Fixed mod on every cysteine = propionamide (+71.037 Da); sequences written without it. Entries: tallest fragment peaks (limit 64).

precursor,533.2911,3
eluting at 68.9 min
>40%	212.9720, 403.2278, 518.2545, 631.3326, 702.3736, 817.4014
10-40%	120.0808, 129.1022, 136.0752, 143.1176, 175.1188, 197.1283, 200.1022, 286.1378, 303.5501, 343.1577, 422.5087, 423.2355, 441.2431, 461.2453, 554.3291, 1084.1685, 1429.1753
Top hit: QLAQLGGLDAIDVER (confidence 99%)
PTMs: none | Molecular formula: C68H116N20O24 | Calculated mass: 1596.8471 Da | Precursor mass error: +2.7 ppm | Bonds covered: 8 of 14 | Order taken from the database: Q1-Q4, G6-L8, V13-E14
Peaks accounted for: 518.25 [y4]; 817.40 [y7]; 631.33 [y5]; 403.23 [y3]; 702.37 [y6]; 175.12 [y1]; 441.24 [b4]; 200.10 [internal-AQ]; 286.14 [internal-GLD]; 343.16 [internal-GGLD]; 423.24 [b4-H2O]; 554.33 [b5]

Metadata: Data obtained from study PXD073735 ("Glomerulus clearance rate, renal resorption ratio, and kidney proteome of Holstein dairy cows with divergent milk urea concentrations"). The sample was sourced from Bos taurus. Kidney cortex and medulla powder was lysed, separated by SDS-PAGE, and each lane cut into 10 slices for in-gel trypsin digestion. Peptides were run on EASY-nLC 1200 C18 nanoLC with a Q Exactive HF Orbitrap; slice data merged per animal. Sample conditions: strain: German Holstein; material: kidney cortex and medulla; medium: total mixed ration, 15% crude protein. The proteins underwent trypsin digestion. The data come from Q Exactive HF.